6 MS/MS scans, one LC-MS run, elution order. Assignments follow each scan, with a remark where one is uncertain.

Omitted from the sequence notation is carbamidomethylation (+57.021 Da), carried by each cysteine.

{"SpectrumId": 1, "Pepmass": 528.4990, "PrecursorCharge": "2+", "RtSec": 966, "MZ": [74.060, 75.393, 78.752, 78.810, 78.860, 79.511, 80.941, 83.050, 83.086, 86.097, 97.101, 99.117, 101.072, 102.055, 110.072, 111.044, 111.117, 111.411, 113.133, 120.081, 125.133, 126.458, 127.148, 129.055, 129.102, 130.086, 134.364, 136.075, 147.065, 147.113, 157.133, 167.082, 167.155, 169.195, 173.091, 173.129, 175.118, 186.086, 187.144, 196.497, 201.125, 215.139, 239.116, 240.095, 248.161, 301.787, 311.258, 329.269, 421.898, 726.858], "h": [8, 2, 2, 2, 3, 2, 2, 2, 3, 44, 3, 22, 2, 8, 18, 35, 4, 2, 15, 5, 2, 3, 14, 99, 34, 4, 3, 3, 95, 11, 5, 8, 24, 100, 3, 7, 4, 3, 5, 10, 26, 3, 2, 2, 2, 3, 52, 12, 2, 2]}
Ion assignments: -
Call: unassigned
Observed mass: 1054.983 Da

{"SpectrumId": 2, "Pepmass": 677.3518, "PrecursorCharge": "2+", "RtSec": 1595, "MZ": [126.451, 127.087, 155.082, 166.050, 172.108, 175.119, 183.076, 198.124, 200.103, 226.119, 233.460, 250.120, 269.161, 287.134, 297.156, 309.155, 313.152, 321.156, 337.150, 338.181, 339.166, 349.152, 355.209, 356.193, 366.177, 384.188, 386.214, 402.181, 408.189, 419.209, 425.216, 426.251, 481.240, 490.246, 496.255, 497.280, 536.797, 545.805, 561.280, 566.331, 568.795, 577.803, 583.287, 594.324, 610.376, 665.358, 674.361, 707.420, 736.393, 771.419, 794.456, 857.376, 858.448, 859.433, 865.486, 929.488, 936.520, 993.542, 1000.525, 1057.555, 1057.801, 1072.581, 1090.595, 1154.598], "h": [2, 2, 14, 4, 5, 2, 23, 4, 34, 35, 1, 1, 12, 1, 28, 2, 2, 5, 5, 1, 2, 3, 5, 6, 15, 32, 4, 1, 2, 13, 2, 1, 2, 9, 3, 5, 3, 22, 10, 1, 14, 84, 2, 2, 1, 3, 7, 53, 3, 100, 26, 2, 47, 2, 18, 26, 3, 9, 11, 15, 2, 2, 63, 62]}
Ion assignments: -
Call: unknown
Observed mass: 1352.689 Da

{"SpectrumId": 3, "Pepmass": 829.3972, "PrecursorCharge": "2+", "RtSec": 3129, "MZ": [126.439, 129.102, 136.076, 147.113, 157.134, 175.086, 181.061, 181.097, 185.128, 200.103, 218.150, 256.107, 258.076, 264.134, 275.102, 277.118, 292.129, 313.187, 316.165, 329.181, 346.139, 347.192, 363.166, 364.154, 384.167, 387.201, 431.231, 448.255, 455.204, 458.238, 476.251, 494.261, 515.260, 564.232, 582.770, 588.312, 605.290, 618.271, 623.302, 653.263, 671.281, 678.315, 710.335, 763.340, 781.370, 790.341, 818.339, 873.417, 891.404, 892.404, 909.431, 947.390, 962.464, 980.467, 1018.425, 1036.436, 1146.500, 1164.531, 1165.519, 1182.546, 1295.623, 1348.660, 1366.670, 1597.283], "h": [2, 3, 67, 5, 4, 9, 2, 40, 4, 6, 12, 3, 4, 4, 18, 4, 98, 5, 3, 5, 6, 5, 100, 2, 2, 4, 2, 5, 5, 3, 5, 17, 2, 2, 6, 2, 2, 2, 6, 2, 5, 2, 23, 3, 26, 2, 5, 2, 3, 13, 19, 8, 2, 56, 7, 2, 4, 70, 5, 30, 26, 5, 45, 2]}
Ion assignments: -
Call: no reliable match
Observed mass: 1656.780 Da

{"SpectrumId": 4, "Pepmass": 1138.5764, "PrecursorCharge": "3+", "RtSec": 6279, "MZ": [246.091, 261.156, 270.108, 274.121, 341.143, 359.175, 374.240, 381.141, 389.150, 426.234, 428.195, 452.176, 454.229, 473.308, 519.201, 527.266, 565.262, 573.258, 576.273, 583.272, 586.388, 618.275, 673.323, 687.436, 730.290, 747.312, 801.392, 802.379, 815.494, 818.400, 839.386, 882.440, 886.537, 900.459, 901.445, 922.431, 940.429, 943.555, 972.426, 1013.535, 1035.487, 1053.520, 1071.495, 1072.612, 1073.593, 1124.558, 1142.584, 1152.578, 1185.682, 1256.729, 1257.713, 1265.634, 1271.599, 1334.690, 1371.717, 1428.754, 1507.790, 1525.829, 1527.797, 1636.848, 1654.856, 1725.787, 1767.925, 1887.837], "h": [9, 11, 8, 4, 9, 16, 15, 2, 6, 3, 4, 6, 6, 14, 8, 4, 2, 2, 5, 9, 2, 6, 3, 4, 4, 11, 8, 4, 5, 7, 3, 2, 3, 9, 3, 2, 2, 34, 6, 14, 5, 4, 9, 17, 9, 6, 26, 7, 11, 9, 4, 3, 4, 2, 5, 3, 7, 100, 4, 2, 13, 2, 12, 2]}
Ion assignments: -
Call: no reliable match
Observed mass: 3412.707 Da

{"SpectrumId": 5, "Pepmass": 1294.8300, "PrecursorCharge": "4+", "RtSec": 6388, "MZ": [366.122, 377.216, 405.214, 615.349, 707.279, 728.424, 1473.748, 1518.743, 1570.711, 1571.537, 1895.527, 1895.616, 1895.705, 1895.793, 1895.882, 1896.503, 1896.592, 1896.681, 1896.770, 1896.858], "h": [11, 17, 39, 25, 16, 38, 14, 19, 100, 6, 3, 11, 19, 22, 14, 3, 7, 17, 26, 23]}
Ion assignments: -
Call: unidentified
Observed mass: 5175.291 Da

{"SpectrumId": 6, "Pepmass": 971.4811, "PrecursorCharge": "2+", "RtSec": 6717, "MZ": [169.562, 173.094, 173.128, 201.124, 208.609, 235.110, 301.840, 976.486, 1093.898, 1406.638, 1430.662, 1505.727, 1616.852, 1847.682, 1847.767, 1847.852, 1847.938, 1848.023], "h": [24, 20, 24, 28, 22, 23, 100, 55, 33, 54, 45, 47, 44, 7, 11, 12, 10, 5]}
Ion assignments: -
Call: unknown
Observed mass: 1940.948 Da

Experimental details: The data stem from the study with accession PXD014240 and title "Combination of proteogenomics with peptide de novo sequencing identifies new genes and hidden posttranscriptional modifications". The sample derives from Sordaria macrospora. Proteins were digested with trypsin.